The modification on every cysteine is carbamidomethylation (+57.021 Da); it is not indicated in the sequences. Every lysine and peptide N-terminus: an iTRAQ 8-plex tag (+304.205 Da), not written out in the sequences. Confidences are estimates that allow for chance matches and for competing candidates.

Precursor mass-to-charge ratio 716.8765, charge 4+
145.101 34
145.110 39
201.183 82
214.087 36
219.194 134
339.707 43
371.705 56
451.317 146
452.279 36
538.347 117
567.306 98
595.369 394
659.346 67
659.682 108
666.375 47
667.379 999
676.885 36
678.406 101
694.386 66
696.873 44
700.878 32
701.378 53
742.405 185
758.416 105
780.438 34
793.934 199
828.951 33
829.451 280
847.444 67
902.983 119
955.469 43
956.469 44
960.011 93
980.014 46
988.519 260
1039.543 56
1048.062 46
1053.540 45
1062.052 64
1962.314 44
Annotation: y4-CH4SO^2 at 339.707 | y4^2 at 371.705 | y1 at 451.317 | b1 at 452.279 | y2 at 538.347 | b2 at 567.306 | y3 at 595.369 | b3 at 666.375 | y4-CH4SO at 678.406 | b7^2 at 694.386 | p-CH4SO^4 at 700.878 | y4 at 742.405 | b9^2 at 758.416 | b10^2 at 793.934 | b11^2 at 829.451 | b12^2 at 902.983 | b6 at 955.469 | b6 13C at 956.469 | b13^2 at 960.011 | b14-NH3^2 at 980.014 | b14^2 at 988.519 | b15-NH3^2 at 1053.540 | b15^2 at 1062.052
Best match: FDVSSDKGAAAFNGFM(ox)GSK
Certainty: confident
Precursor error: -6.1 ppm

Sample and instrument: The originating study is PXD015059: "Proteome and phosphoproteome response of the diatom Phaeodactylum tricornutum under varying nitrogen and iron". organism=Phaeodactylum tricornutum. The sample: material: cells; fraction: fraction 3. Spectrometer: LTQ Orbitrap Velos.